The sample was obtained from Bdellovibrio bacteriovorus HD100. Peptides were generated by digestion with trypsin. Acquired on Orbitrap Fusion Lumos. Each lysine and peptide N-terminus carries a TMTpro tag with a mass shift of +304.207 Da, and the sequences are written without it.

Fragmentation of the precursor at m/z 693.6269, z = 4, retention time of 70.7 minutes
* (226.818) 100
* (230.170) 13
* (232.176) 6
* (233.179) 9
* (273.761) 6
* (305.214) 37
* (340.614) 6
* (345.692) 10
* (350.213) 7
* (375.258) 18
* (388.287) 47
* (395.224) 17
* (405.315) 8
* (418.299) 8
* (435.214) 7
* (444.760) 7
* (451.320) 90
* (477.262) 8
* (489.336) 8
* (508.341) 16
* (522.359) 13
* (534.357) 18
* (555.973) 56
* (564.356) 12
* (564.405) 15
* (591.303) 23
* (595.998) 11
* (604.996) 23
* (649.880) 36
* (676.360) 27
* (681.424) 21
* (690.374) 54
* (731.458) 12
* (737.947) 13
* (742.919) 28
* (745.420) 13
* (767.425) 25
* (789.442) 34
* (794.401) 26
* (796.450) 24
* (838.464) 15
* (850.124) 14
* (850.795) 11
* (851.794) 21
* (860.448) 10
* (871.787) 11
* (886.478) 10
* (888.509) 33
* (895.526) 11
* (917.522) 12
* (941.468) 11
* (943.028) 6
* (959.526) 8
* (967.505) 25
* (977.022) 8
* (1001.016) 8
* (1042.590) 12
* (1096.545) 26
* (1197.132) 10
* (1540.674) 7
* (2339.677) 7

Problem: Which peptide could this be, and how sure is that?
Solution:
1. LGYEAEEHKFVDFM[Oxidation]K - secure

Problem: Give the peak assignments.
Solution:
y1	451.320
y3	745.420
y4	860.448
y5	959.526
b1	418.299
b4	767.425
b5	838.464
b6	967.505
b7	1096.545
b9+++	555.973
b10+++	604.996
b12+++	676.360
y2-CH4SO	534.357
y3-CH4SO	681.424
y4-CH4SO	796.450
y5-CH4SO	895.526
y6-CH4SO	1042.590
whole tag	305.214

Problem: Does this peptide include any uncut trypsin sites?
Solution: 1, on the C-terminal side of K9.